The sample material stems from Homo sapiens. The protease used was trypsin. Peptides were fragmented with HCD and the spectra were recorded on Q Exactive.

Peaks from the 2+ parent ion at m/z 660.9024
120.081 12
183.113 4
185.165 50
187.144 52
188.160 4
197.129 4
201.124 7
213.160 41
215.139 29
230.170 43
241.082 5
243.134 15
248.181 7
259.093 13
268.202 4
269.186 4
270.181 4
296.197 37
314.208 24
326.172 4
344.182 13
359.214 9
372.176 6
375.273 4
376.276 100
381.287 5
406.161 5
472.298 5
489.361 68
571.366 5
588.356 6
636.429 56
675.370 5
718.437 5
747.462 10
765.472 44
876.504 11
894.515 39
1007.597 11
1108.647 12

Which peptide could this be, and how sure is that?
{"LVTLEEFLK(+229.16)": "confident, 99%"}

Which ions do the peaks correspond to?
mz,ion
120.081,immonium F
183.113,int VT-H2O
185.165,a2
187.144,int TL-CO
197.129,int TL-H2O
201.124,int VT
213.160,b2
215.139,int TL
230.170,cleaved tag
241.082,int EE-H2O
243.134,int LE
259.093,int EE
296.197,b3-H2O
314.208,b3
326.172,int TLE-H2O
344.182,int TLE
372.176,int LEE
376.276,y1
406.161,int EEF
489.361,y2
636.429,y3
747.462,y4-H2O
765.472,y4
876.504,y5-H2O
894.515,y5
1007.597,y6
1108.647,y7

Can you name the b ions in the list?
b2 and b3.

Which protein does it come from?
Nucleobindin-2 (NUCB2, P80303), residues 312 to 320.

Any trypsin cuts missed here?
No missed cleavages.

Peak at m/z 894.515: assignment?
You are looking at y5 at m/z 894.515, which corresponds to the last 5 residues (EEFLK), charge 1+.